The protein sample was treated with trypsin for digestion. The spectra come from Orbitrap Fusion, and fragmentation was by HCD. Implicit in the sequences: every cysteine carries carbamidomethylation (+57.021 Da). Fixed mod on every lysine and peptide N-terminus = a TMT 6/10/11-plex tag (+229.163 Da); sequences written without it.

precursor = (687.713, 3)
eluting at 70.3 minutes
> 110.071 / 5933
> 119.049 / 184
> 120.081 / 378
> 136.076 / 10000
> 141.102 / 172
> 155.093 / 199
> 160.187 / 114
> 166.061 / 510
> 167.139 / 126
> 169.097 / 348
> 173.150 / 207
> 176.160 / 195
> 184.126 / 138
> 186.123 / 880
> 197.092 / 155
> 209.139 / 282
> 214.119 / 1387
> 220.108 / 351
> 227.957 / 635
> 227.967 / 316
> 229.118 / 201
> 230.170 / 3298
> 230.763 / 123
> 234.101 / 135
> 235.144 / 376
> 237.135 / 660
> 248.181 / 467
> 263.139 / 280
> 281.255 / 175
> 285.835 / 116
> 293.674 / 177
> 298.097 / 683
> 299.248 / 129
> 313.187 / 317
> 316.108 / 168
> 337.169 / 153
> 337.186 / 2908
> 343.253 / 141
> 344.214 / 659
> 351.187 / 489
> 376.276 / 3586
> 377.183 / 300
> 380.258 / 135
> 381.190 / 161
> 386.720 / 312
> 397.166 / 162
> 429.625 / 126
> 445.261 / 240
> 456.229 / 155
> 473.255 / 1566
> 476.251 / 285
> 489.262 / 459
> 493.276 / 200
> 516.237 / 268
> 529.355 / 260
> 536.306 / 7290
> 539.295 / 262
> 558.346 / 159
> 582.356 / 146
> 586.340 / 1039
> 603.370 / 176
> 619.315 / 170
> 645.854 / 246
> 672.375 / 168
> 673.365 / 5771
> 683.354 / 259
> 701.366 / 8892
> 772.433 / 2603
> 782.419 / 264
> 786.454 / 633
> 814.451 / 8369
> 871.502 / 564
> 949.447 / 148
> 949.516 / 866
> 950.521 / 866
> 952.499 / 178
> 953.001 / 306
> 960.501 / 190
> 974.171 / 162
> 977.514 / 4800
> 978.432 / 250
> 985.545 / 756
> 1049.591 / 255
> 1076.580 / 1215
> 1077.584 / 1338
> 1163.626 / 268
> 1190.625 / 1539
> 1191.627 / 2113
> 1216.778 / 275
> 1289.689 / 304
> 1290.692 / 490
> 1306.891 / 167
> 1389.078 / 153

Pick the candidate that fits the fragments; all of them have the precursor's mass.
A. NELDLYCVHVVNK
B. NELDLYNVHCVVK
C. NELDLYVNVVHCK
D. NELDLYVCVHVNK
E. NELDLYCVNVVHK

Result: C, NELDLYVNVVHCK. Matched b and y ions by option: 7 for A, 9 for B, 18 for C, 10 for D and 7 for E.

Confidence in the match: secure
Peak assignments: y1 (376.276); y2 (536.306); y3 (673.365); y3++ (337.186); y4 (772.433); y4++ (386.720); y5 (871.502); y6 (985.545); y6++ (493.276); b1 (344.214); b2 (473.255); b3 (586.340); b4 (701.366); b5 (814.451); b6 (977.514); b7 (1076.580); b8 (1190.625); b9 (1289.689); y9-NH3++ (672.375); b2-NH3 (456.229); b4-H2O (683.354); a2 (445.261); a3 (558.346); a5 (786.454); a6 (949.516); internal-VN-CO (186.123); internal-VH-CO (209.139); internal-VN (214.119); internal-LD (229.118); internal-YV-CO (235.144); internal-VH (237.135); internal-YV (263.139); internal-HC (298.097); internal-VNV (313.187); internal-YVN (377.183); internal-VHC (397.166); internal-YVNV (476.251); imm H (110.071); imm Y (136.076); whole tag (230.170); a6 13C (950.521); b7 13C (1077.584); b8 13C (1191.627)